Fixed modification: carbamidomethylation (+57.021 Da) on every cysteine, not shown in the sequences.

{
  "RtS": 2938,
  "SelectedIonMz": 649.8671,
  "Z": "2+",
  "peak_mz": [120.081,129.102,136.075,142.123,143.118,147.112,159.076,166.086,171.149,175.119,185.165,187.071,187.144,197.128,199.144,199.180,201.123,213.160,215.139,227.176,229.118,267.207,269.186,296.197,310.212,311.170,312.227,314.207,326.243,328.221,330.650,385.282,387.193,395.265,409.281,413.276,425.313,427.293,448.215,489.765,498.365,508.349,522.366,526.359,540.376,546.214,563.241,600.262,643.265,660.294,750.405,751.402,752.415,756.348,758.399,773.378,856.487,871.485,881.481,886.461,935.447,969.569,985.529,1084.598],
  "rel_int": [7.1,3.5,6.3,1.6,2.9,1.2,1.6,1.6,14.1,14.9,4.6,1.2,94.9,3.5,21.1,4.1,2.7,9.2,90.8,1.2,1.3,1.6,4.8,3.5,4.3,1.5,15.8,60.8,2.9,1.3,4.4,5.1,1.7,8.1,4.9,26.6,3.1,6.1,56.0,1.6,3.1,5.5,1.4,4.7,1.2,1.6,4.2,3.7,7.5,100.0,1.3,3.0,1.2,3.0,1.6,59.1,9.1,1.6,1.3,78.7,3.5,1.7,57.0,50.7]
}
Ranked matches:
1. TIVVILPDSGER: 50%
2. TLVVILPDSGER: 50%
Fragment ions under the best match: 159.08 is internal-GE-CO, 171.15 is internal-VV-CO, 175.12 is y1, 185.17 is internal-IV-CO, 187.07 is internal-GE, 187.14 is a2, 197.13 is b2-H2O, 199.14 is internal-VV, 199.18 is internal-IL-CO, 213.16 is internal-IV, 215.14 is b2, 227.18 is internal-IL, 296.20 is b3-H2O, 312.23 is internal-IVV, 314.21 is b3, 326.24 is internal-VIL, 330.65 is y6^2+, 385.28 is a4, 387.19 is y7^2+, 395.27 is b4-H2O, 413.28 is b4, 425.31 is internal-IVVI, 448.22 is y4, 498.37 is a5, 508.35 is b5-H2O, 526.36 is b5, 546.21 is y5-NH3, 563.24 is y5, 643.27 is y6-NH3, 660.29 is y6, 756.35 is y7-NH3, 773.38 is y7, 886.46 is y8, 985.53 is y9, 1084.60 is y10

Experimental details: Proteolysis: trypsin. Which instrument and fragmentation? Q Exactive Plus and HCD.